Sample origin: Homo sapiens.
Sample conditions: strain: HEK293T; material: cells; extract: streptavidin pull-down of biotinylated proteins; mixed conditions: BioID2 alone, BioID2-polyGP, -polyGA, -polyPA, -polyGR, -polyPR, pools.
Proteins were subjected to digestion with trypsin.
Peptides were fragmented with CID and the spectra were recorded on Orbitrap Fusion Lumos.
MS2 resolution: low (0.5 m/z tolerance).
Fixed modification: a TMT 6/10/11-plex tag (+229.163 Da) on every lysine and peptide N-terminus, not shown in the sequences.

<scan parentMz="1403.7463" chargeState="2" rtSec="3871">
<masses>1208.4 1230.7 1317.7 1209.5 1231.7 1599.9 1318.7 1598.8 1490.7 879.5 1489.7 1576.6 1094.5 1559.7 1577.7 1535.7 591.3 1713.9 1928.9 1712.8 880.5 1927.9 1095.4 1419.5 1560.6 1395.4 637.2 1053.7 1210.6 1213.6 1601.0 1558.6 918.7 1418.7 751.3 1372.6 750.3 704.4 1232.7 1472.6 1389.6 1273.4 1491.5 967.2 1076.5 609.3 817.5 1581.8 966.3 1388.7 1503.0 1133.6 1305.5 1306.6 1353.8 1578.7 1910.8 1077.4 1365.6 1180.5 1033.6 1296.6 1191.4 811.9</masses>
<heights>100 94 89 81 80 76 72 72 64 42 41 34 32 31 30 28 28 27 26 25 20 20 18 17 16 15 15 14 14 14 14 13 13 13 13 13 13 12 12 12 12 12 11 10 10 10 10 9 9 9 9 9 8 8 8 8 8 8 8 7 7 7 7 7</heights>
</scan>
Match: DYEIESQNPLASPTNTLLGSAK (0.99)
Molecular formula: C117[13C]8H202N28[15N]2O42
Theoretical neutral mass: 2805.4802 Da
Explained intensity: 77%
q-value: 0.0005
Taxon: Homo sapiens
Fragment ions: {"591.3": "y4", "704.4": "y5", "817.5": "y6", "918.7": "y7", "1133.6": "y9", "1230.7": "y10", "1317.7": "y11", "1388.7": "y12", "751.3": "y13++", "1598.8": "y14", "1712.8": "y15", "637.2": "b3", "750.3": "b4", "879.5": "b5", "966.3": "b6", "1094.5": "b7", "1208.4": "b8", "1305.5": "b9", "1418.7": "b10", "1489.7": "b11", "1576.6": "b12", "1213.6": "y10-NH3", "1581.8": "y14-NH3", "1076.5": "b7-H2O", "1191.4": "b8-NH3", "1472.6": "b11-NH3", "1559.7": "b12-NH3", "609.3": "a3", "1180.5": "a8", "880.5": "b5 M+1", "1095.4": "b7 M+1", "1209.5": "b8 M+1", "1231.7": "y10 M+1", "1306.6": "b9 M+1", "1318.7": "y11 M+1", "1560.6": "b12-NH3 M+1", "1577.7": "b12 M+1", "1599.9": "y14 M+1", "1713.9": "y15 M+1"}